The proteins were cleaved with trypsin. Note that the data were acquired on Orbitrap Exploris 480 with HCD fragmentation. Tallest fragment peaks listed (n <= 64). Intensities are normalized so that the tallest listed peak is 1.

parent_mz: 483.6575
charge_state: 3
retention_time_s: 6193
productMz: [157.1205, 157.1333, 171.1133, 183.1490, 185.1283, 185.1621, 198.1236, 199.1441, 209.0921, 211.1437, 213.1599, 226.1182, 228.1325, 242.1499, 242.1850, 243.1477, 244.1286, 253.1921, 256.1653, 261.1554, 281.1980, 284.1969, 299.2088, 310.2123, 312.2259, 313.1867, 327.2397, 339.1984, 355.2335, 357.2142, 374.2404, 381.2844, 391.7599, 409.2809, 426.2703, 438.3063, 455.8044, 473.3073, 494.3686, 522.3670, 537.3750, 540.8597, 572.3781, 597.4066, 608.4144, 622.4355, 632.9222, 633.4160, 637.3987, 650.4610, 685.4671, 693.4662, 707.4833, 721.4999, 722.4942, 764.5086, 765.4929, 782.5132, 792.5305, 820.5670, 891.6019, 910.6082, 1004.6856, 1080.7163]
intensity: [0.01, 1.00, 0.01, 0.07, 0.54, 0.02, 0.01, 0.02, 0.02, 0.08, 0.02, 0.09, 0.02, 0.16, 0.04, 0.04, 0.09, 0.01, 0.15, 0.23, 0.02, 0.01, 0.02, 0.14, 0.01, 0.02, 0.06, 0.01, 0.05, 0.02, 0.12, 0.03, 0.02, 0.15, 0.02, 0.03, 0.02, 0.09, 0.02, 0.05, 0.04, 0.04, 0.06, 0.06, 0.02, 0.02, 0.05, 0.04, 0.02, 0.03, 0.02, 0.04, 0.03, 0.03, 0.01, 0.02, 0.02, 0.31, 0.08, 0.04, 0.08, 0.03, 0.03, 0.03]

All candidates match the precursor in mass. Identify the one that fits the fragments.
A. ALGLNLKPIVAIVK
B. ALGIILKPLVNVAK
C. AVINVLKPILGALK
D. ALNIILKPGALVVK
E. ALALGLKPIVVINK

E fits best. Totals of matched b and y ions: 4 for A, 4 for B, 2 for C, 2 for D and 17 for E.

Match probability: 99%
Fragment matches: {"157.1333": "a2", "171.1133": "LG internal", "183.1490": "PI-28 internal", "185.1283": "b2", "199.1441": "VV internal", "211.1437": "PI internal", "213.1599": "IV internal", "228.1325": "IN internal", "242.1499": "ALG internal", "242.1850": "LK internal", "244.1286": "y2-17", "256.1653": "b3", "261.1554": "y2", "284.1969": "LGL internal", "299.2088": "GLK internal", "310.2123": "PIV internal", "312.2259": "IVV internal", "355.2335": "LALG internal", "357.2142": "y3-17", "374.2404": "y3", "391.7599": "y7^2", "409.2809": "PIVV internal", "426.2703": "b5", "438.3063": "KPIV internal", "455.8044": "y8^2", "473.3073": "y4", "522.3670": "PIVVI internal", "540.8597": "y10^2", "572.3781": "y5", "597.4066": "y11^2", "632.9222": "y12^2", "685.4671": "y6", "764.5086": "b8", "765.4929": "y7-17", "782.5132": "y7", "910.6082": "y8", "1080.7163": "y10"}